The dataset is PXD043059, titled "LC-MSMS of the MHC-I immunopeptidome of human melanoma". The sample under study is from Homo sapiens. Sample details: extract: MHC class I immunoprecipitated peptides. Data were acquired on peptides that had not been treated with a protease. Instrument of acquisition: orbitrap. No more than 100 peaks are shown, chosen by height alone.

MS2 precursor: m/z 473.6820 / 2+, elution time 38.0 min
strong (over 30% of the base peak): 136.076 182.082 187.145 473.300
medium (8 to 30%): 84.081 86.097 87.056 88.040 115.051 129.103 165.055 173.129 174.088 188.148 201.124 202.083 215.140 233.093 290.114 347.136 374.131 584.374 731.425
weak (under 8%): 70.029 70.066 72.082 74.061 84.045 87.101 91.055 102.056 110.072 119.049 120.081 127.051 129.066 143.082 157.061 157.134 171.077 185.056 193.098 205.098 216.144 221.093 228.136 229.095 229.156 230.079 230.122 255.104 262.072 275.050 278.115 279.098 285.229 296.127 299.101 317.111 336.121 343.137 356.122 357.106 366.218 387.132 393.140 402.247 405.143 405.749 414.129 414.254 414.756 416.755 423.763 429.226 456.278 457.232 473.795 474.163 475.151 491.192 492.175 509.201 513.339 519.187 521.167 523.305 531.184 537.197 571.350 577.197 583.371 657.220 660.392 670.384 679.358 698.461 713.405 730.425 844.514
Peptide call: NSDGYGGNY (very high)
Chemical formula: C39H51N11O17; Precursor error: +3.2 ppm; Bond coverage: 6 of 8; Observed mass: 945.349 Da
Fragment matches: 182.082 -> y1, 296.127 -> y2, 202.083 -> b2, 317.111 -> b3, 374.131 -> b4, 537.197 -> b5, 278.115 -> y2-H2O, 279.098 -> y2-NH3, 336.121 -> y3-NH3, 393.140 -> y4-NH3, 185.056 -> b2-NH3, 299.101 -> b3-H2O, 356.122 -> b4-H2O, 357.106 -> b4-NH3, 519.187 -> b5-H2O, 577.197 -> b6-NH3, 87.056 -> a1, 174.088 -> a2, 509.201 -> a5, 229.095 -> internal GGN, 88.040 -> immonium D, 136.076 -> immonium Y